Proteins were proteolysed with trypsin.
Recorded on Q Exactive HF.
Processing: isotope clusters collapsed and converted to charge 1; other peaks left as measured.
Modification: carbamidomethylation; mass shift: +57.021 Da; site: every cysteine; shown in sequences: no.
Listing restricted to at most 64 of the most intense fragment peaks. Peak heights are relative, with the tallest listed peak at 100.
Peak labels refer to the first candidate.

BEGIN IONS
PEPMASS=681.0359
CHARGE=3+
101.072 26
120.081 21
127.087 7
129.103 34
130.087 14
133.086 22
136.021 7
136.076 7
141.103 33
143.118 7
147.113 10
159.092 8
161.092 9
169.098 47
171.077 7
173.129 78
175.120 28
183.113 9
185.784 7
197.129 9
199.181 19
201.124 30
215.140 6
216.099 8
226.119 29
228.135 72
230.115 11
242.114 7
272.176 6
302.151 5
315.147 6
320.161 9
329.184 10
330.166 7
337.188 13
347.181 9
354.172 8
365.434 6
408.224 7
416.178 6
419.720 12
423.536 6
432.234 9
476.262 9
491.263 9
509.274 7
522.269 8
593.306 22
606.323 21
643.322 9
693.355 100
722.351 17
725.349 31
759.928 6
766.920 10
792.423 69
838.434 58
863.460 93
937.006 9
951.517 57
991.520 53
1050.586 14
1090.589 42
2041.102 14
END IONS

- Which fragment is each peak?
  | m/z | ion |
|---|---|
| 101.07 | immonium Q |
| 141.10 | a2 |
| 169.10 | b2 |
| 175.12 | y1 |
| 226.12 | b3 |
| 228.14 | int(VQ) |
| 242.11 | int(GPS) |
| 330.17 | int(SEL) |
| 347.18 | y6(2+) |
| 432.23 | y8(2+) |
| 491.26 | b6-H2O |
| 509.27 | b6 |
| 606.32 | y5 |
| 693.36 | y6 |
| 725.35 | b8 |
| 766.92 | y14(2+) |
| 792.42 | y7 |
| 838.43 | b9 |
| 863.46 | y8 |
| 937.01 | y18(2+) |
| 951.52 | b10 |
| 991.52 | y9 |
| 1050.59 | b11 |
| 1090.59 | y10 |
| 2041.10 | prec |

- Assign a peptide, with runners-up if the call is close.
  * PAGPSVSELIVQAVSSSKER, probability 99%